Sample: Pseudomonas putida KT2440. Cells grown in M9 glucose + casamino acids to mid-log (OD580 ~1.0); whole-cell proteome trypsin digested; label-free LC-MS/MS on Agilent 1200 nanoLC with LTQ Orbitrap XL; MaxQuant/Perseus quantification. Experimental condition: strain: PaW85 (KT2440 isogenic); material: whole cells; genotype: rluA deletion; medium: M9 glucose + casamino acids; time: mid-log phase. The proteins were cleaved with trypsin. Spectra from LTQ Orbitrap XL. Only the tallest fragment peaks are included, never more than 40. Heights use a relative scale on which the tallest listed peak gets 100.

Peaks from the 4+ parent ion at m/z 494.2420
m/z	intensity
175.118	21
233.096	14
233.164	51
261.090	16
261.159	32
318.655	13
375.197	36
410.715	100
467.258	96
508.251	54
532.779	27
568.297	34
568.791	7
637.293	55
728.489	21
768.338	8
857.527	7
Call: RMPHNLALMAAMEGFER 99%
Elemental formula: C84H136N26O23S3
Monoisotopic mass: 1972.9434 Da
Error: -2.3 ppm
Intensity explained: 80%
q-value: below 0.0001
Taxon: Pseudomonas putida
Observed mass: 1972.939 Da
Order not shown by the fragments: R1-N5, G14-E16
Annotated peaks:
  175.12 y1
  508.25 y4
  637.29 y5
  768.34 y6
  318.66 b5²⁺
  375.20 b6²⁺
  410.72 b7²⁺
  467.26 b8²⁺
  532.78 b9²⁺
  568.30 b10²⁺
  233.10 internal ME-CO
  261.09 internal ME